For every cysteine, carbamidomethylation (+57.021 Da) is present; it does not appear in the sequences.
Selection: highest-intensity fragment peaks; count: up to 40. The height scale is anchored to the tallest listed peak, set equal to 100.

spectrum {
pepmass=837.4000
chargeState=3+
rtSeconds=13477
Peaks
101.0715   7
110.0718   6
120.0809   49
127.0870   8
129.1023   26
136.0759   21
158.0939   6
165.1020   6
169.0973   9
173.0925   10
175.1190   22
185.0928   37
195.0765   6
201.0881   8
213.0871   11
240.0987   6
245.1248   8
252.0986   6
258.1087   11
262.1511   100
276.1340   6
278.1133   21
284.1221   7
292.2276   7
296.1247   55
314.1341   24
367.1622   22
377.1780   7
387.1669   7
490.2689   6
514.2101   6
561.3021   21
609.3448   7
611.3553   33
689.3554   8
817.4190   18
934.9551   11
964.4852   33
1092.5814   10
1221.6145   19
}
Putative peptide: DPTAEQFQEELEKFQQAIDSR with an M+1 precursor (0.80); DPTAEQFQ(+0.98)EELEKFQQAIDSR (0.05)
A deamidated peptide is hard to tell from a heavier isotope of the unmodified one.
Annotation (best match):
101.07 imm Q
120.08 imm F
158.09 y1-NH3+
173.09 int TA
175.12 y1+
185.09 a2+
195.08 b2-H2O+
201.09 int AE
213.09 b2+
240.10 int EQ-H2O
245.12 y2-NH3+
258.11 int EQ
262.15 y2+
276.13 int QF
296.12 b3-H2O+
314.13 b3+
367.16 b4-H2O+
377.18 y3+
490.27 y4+
514.21 b5+
561.30 y5+
689.36 y6+
817.42 y7+
964.49 y8+
1092.58 y9+
1221.61 y10+

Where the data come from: organism=Homo sapiens. Experimental condition: strain: primary human umbilical vein endothelial cells (HUVEC); material: cells; extract: nuclear protein fraction; treatment: untreated control; method: Q Exactive, data-dependent label-free. Digestion: trypsin. The technique used to fragment the peptides was HCD.